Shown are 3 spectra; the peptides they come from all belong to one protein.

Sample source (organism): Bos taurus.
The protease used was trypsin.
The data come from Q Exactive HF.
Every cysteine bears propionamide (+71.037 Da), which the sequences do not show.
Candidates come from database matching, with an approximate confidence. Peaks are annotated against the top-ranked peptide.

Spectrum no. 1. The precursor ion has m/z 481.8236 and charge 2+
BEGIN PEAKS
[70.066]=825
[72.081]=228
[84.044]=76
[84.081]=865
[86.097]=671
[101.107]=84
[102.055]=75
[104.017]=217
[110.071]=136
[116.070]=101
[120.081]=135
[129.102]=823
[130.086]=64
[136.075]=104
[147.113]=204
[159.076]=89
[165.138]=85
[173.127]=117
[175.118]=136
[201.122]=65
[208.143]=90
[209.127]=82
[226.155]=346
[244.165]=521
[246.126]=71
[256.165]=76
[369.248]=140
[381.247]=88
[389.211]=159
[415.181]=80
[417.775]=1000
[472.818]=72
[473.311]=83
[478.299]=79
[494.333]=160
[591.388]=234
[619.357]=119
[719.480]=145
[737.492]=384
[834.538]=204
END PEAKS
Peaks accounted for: 147.113 = y1 | 244.165 = y2 | 737.492 = y7 | 369.248 = y7^2+ | 834.538 = y8 | 417.775 = y8^2+ | 226.155 = b2 | 719.480 = b7 | 129.102 = y1-H2O | 130.086 = y1-NH3 | 208.143 = b2-H2O | 209.127 = b2-NH3 | 101.107 = a1 | 472.818 = precursor-H2O^2+ | 473.311 = precursor-NH3^2+ | 381.247 = internal PGLL | 478.299 = internal PPGLL | 494.333 = internal PGLLL | 591.388 = internal PPGLLL | 70.066 = Imm-P | 84.081 = Imm-K-NH3 | 86.097 = Imm-L/I
Putative peptide: KPPGLLLPK (0.95)

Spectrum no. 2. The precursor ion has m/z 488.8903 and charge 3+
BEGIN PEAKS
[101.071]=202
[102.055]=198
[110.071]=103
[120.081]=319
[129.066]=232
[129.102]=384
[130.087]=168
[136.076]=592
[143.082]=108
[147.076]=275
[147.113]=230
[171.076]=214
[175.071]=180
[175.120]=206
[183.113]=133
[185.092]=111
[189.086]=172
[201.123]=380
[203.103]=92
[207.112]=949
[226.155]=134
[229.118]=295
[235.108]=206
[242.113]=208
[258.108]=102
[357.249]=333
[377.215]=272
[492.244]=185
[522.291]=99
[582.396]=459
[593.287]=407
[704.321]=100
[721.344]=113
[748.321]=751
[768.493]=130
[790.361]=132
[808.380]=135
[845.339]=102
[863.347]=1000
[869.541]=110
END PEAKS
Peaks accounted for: 175.120 = y1 | 377.215 = y3 | 492.244 = y4 | 593.287 = y5 | 721.344 = y6 | 808.380 = y7 | 235.108 = b2 | 704.321 = y6-NH3 | 790.361 = y7-H2O | 207.112 = a2 | 101.071 = Imm-Q | 120.081 = Imm-F | 136.076 = Imm-Y
Putative peptide: SFSTAYSQTDTTR (0.99)
Another precursor seems to contribute: SSTTSMTSVPKPLK [z=3] - 147.113 = y1 | 175.071 = b2 | 357.249 = y3 | 582.396 = y5 | 768.493 = y7 | 869.541 = y8

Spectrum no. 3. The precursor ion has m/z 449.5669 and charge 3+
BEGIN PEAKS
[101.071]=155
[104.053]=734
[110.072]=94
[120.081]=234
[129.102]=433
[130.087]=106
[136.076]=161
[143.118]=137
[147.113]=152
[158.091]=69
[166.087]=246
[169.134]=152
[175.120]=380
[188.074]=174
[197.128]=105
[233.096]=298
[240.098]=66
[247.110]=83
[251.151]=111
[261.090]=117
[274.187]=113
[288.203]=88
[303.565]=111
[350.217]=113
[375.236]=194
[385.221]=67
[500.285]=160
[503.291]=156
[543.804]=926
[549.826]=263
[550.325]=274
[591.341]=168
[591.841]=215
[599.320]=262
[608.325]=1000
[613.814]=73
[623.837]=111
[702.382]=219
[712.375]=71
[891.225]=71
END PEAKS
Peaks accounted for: 175.120 = y1 | 288.203 = y2 | 375.236 = y3 | 503.291 = y4 | 702.382 = y6 | 543.804 = y9^2+ | 608.325 = y10^2+ | 261.090 = b2 | 158.091 = y1-NH3 | 599.320 = y10-H2O^2+ | 233.096 = a2 | 385.221 = internal LRD | 101.071 = Imm-Q | 104.053 = Imm-M
Putative peptide: MELRDQAQSLR (0.99)

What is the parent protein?
Acyl-CoA dehydrogenase family member 11 (ACAD11, Q0P5G8).

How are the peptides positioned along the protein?
KPPGLLLPK (72-80), SFSTAYSQTDTTR (359-371), MELRDQAQSLR (768-778).

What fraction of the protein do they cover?
33 of its 781 residues (4%).